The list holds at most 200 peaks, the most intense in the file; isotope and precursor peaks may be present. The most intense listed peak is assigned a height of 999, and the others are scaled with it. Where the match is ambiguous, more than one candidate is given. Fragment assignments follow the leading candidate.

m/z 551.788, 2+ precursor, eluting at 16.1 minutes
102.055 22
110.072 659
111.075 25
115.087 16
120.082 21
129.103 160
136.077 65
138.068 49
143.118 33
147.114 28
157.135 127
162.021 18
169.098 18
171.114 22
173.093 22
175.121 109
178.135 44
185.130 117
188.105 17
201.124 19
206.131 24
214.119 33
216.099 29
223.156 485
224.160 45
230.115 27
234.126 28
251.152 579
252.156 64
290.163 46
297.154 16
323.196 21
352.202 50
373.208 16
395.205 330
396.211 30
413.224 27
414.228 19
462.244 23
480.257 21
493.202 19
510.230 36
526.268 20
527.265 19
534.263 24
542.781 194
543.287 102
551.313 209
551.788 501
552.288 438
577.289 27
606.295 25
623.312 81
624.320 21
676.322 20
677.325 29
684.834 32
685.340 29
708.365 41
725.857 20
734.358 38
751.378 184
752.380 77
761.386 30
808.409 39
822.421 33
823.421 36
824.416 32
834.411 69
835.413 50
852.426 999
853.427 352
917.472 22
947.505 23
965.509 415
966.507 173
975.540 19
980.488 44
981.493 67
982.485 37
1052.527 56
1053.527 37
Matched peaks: 175.12 [y1 +R], 395.21 [y3 +GY], 510.23 [y4 +D], 623.31 [y5 +L], 751.38 [y6 +Q], 852.43 [y7 +T], 965.51 [y8 +L], 251.15 [b2 +HL], 352.20 [b3 +T], 480.26 [b4 +Q], 708.37 [b6 +LD], 493.20 [y4-NH3], 606.30 [y5-NH3], 734.36 [y6-NH3], 834.41 [y7-H2O], 947.51 [y8-H2O], 462.24 [b4-H2O], 223.16 [a2], 542.78 [p-H2O++], 551.79 [p++], 230.12 [internal TQ], 110.07 [imm. H], 136.08 [imm. Y], 111.08 [imm. H 13C], 224.16 [a2 13C], 252.16 [b2 13C], 396.21 [y3 13C], 543.29 [p-H2O++ 13C], 552.29 [p++ 13C], 624.32 [y5 13C], 752.38 [y6 13C], 835.41 [y7-H2O 13C], 853.43 [y7 13C], 966.51 [y8 13C]
Possible peptides:
* HLTQLDGYR	almost certain
PTMs: none | Calculated mass: 1101.5567 Da | Backbone bonds with an ion: 7 of 8 | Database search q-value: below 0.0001 | Protein match: Cytotoxic translational repressor of toxin-antitoxin stability system (C3Y92_02190, A0A4P6HGC5)

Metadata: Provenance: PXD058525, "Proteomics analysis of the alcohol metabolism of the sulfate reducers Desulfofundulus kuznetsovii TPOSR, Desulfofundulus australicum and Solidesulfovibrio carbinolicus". Recorded for this sample: material: cells; genotype: wild type; treatment: electron donor: methanol; dose: 20 mM; medium: sulfate basal medium with cobalt and vitamin B12; time: mid-exponential phase. Proteolytic enzyme: trypsin. For these measurements the instrument was Orbitrap Exploris 480 and fragmentation was done by HCD.